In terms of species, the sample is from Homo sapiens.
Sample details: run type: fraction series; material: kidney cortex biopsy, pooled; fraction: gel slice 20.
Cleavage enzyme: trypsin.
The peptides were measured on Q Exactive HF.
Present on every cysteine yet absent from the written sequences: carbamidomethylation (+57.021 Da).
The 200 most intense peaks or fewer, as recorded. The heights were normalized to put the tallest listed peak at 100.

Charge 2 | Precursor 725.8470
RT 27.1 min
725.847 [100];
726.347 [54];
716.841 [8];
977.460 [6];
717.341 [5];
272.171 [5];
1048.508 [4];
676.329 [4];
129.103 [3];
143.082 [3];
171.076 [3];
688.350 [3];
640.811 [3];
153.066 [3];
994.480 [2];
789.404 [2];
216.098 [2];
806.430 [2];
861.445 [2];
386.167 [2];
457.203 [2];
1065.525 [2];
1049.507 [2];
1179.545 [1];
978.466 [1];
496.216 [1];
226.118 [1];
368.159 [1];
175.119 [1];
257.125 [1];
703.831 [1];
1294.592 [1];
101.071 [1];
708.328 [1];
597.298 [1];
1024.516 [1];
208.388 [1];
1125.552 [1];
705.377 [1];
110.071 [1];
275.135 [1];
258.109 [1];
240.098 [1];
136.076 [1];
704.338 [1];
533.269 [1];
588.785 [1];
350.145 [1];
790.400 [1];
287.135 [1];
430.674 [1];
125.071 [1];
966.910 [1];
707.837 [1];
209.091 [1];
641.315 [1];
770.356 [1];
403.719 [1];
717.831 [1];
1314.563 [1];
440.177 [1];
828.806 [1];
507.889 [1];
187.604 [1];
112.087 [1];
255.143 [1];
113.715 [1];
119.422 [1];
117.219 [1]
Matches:
1. [+42.0106]-GASQAGMTGYGRPR | 85%
Calculated mass: 1449.6783 Da
Error: +0.8 ppm
Intensity explained: 91%
Bond coverage: 9 of 13
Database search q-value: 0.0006
Protein match: Transgelin (TAGLN, Q01995)
Taxon: Homo sapiens
Measured neutral mass: 1449.679 Da
Explained peaks:
175.119 y1
272.171 y2
705.377 y6
806.430 y7
403.719 y7(2+)
994.480 y9
1065.525 y10
533.269 y10(2+)
597.298 y11(2+)
640.811 y12(2+)
676.329 y13(2+)
171.076 b2
258.109 b3
386.167 b4
457.203 b5
255.143 y2-NH3
688.350 y6-NH3
789.404 y7-NH3
977.460 y9-NH3
1048.508 y10-NH3
588.785 y11-NH3(2+)
153.066 b2-H2O
240.098 b3-H2O
368.159 b4-H2O
440.177 b5-NH3
496.216 b6-H2O
143.082 a2
716.841 parent-H2O(2+)
725.847 parent(2+)
216.098 internal SQ
257.125 internal QAG
287.135 internal ASQ
101.071 imm Q
112.087 imm R-NH3
136.076 imm Y
641.315 y12(2+)+i
717.341 parent-H2O(2+)+i
726.347 parent(2+)+i
790.400 y7-NH3+i
978.466 y9-NH3+i
1049.507 y10-NH3+i